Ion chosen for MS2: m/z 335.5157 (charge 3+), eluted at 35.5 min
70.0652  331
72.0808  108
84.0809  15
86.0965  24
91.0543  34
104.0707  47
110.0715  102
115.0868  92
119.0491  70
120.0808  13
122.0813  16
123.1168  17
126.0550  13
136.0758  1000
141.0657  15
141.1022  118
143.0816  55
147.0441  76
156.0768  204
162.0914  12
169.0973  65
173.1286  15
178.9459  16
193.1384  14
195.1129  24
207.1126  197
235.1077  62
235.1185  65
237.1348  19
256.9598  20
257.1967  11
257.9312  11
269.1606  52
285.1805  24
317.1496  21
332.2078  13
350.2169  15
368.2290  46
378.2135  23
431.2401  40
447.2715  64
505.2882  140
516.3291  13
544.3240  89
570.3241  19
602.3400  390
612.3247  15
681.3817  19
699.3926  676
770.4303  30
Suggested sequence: YAAPPHVIH (99%)
Mods: none | Chemical formula: C48H69N13O11 | Precursor mass error: +1.3 ppm | Explained intensity: 88% | Backbone bonds with an ion: 7 of 8 | Source protein: Myelin-associated neurite-outgrowth inhibitor (FAM168B, A1KXE4) | Protein positions: 109-117 | Species: Homo sapiens | Observed mass: 1003.525 Da | Residues whose order the peaks leave open: Y1-A2
Interpreted peaks:
imm(P)	70.0652
imm(V)	72.0808
imm(L/I)	86.0965
imm(H)	110.0715
int(AA-28)	115.0868
imm(Y)	136.0758
int(AP-28)	141.1022
int(AA)	143.0816
y1	156.0768
int(AP)	169.0973
int(PP)	195.1129
a2	207.1126
b2	235.1077
int(PH)	235.1185
int(HV)	237.1348
y2	269.1606
y3-18	350.2169
y3	368.2290
int(PPHV)	431.2401
int(PHVI)	447.2715
y4	505.2882
int(PPHVI)	544.3240
y5	602.3400
y6	699.3926
y7	770.4303

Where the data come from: Species in the dataset: Homo sapiens and Human immunodeficiency virus 1. Conditions of this sample: strain: CD4.221-C*12:02; material: B lymphoblastoid cells; treatment: HIV-1 NL4-3 PolV472A infection; genotype: virus Pol V472A mutant; time: 3 days post infection; extract: HLA class I peptides (W6/32 immunoprecipitation); fraction: even fraction pool. No digest: the peptides were measured without adding a protease. The data come from Q Exactive HF.